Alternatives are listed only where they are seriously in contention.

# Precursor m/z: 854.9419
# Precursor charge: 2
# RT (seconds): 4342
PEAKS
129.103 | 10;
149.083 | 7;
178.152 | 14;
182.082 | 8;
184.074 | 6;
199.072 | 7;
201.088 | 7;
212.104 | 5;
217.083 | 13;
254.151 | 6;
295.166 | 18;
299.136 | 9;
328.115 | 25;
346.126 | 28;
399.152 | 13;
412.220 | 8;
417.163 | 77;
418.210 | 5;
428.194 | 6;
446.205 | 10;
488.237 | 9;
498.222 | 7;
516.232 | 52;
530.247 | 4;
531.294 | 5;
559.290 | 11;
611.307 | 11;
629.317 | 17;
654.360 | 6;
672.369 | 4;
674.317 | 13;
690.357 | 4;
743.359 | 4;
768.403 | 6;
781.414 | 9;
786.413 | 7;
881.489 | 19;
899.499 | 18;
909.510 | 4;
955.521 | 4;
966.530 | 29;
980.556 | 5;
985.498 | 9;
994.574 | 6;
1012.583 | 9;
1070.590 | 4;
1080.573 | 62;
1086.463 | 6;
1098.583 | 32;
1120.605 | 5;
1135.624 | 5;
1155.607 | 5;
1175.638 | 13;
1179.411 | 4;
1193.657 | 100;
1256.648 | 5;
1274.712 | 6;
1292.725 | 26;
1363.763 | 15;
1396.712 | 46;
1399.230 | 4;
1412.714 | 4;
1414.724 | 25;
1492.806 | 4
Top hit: DTEAVLNGKGLGTGTLY
How sure: near certain, 99%
Formula: C74H121N19O27; Explained intensity: 75%; Bond coverage: 14 of 16; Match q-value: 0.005
Interpreted peaks: 182.082 (y1), 199.072 (b2-H2O), 201.088 (int EA), 217.083 (b2), 295.166 (y2), 328.115 (b3-H2O), 346.126 (b3), 399.152 (b4-H2O), 417.163 (b4), 488.237 (a5), 498.222 (b5-H2O), 516.232 (b5), 611.307 (y6), 629.317 (b6), 743.359 (b7), 781.414 (y8), 909.510 (y9), 966.530 (y10), 985.498 (b10), 1070.590 (a11), 1080.573 (y11), 1098.583 (b11), 1155.607 (b12), 1175.638 (y12-H2O), 1193.657 (y12), 1256.648 (b13), 1274.712 (y13-H2O), 1292.725 (y13), 1363.763 (y14), 1396.712 (b15-H2O), 1414.724 (b15), 1492.806 (y15)

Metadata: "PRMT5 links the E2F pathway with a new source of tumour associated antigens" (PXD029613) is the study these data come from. The sample was prepared from Homo sapiens. Sample details: strain: HCT116; material: colon cancer cells. Protease: none. The instrument was Orbitrap Fusion Lumos.